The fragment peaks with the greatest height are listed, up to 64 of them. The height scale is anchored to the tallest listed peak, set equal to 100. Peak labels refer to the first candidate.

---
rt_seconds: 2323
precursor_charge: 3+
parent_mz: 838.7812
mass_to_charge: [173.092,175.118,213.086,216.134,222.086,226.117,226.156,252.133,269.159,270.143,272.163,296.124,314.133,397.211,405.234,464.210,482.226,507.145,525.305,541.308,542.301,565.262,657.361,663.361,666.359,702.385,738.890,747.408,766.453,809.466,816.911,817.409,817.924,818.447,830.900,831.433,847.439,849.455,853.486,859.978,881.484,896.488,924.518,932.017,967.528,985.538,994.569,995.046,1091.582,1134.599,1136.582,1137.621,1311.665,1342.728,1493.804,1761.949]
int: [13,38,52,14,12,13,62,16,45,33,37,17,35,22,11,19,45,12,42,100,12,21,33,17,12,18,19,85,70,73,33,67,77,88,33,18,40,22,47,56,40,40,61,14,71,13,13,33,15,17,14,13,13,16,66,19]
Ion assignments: y1 +R = 175.118, y5 = 541.308, y7 +PK = 766.453, y8 +S = 853.486, y9 +A = 924.518, y11 +NV = 1137.621, y13^2+ +ST = 663.361, y15 +PA = 1493.804, y15^2+ = 747.408, y17 +PK(+43.01) = 1761.949, y17^2+ = 881.484, y18^2+ +T = 932.017, y19^2+ +A = 967.528, b3 +VAT = 272.163, b17^2+ = 831.433, y15-NH3^2+ = 738.890, int(ATP-H2O) = 252.133, int(ATP) = 270.143, int(TPD-H2O) = 296.124, int(TPD) = 314.133, int(PDPAT) = 482.226
Likeliest peptide: VATPDPATPK(+43.01)PASTNVASPKPATPR
Confidence: probable, 90%
Competing matches: none in contention
Modified residues: carbamylation on K10; Mass error: -0.8 ppm; Share of listed intensity explained: 44%; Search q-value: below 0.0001; Order taken from the database: V1-T3, P4-P6, P9-K10, P11-A12, S13-T14, N15-V16, P19-K20, P21-P24

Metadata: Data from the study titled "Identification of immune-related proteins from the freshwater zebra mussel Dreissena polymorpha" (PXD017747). The specimen is from Dreissena polymorpha. Peptides were produced with trypsin as the protease. Data were collected on Q Exactive HF.